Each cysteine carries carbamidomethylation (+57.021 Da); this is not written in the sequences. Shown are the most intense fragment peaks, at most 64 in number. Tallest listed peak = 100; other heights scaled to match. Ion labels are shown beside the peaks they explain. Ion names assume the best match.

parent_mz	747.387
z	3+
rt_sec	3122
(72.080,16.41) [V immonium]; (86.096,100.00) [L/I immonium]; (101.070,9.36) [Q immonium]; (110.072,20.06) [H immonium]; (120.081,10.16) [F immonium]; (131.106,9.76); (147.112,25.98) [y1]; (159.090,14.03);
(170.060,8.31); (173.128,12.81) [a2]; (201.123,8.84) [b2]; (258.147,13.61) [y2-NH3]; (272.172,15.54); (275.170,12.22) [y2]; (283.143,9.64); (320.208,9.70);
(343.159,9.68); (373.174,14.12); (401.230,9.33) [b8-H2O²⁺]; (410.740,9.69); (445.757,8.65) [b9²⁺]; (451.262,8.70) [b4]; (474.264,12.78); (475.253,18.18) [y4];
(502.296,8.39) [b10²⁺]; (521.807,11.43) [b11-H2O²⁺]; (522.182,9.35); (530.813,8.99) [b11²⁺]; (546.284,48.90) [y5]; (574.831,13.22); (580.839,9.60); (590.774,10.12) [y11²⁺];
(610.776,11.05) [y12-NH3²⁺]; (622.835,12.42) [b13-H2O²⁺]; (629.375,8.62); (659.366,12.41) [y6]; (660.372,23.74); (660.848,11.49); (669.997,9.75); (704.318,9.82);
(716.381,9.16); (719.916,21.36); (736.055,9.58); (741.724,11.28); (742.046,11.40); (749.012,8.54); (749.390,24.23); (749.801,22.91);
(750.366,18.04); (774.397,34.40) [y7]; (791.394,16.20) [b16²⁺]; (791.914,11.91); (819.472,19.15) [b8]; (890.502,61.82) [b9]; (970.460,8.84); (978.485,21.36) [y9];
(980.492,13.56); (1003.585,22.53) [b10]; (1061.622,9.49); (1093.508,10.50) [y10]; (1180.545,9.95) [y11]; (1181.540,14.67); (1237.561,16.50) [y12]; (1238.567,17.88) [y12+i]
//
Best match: VTLHPLSAALGSDGFDIAAEQK
ID confidence: firm
Chemical formula: C99H158N26O33
Matched intensity: 61%
Bonds covered: 14 of 21
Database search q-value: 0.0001
Source protein: NAD(P)H-dependent oxidoreductase (HU747_04155, A0ABR6V2Z2)
Protein positions: 31-52
Neutral mass: 2239.139 Da
Stretches of unproven order: V1-T2, L3-H4, P5-A8, G14-F15, A19-E20

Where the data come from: Sample species: Pseudomonas taiwanensis. The study tests whether the three respiratory-chain NADH dehydrogenases of the obligate aerobe Pseudomonas taiwanensis are essential, and how knocking out their genes affects physiology and metabolism. Proteomes of wild type and knockout strains were sampled at early, mid and late exponential growth. The sample: strain: VLB120; material: cells. The protease used was trypsin. For these measurements the instrument was 6550 iFunnel Q-TOF LC/MS.